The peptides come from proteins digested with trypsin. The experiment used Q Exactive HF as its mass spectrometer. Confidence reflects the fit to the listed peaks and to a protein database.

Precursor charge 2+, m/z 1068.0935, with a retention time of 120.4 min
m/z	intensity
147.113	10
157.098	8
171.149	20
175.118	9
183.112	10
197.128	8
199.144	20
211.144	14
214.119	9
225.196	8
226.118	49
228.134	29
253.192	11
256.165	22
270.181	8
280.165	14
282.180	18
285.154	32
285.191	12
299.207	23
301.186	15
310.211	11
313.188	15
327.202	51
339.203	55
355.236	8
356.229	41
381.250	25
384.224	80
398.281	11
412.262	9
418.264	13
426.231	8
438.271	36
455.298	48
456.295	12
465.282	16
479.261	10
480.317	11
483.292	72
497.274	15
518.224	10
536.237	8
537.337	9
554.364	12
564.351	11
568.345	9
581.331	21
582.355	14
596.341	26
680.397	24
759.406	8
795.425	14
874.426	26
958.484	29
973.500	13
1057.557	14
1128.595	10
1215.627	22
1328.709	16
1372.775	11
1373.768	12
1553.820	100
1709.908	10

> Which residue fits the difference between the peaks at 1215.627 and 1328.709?
It works out to 113.082, which fits leucine or isoleucine (L/I) (residue mass 113.084).

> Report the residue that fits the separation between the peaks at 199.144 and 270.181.
For a gap of 71.037, the match is alanine (A), with residue mass 71.037.

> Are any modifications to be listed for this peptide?
The answer is no.

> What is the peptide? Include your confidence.
1. VVAGVGVPQLSAVYDVYSALK	0.99

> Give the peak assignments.
y1 +K = 147.113; y4 +SAL = 418.264; y5 +Y = 581.331; y6 +V = 680.397; y7 +D = 795.425; y8 +Y = 958.484; y9 +V = 1057.557; y10 +A = 1128.595; y11 +S = 1215.627; y12 +L = 1328.709; y14 +PQ = 1553.820; y16 +GV = 1709.908; b2 +VV = 199.144; b3 +A = 270.181; b4 +G = 327.202; b6 +VG = 483.292; b7 +V = 582.355; b6-H2O = 465.282; b7-H2O = 564.351; a2 = 171.149; a4 = 299.207; a6 = 455.298; a7 = 554.364; int. GVG = 214.119; int. VAG = 228.134; int. VGV = 256.165; int. AGVG = 285.154; int. GVGV = 313.188; int. PQL = 339.203; int. VPQL = 438.271; int. PQLSA = 497.274; int. PQLSAV = 596.341

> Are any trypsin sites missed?
No, none.

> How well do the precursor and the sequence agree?
By calculation the m/z is 1068.0910, which means an error of +2.4 ppm.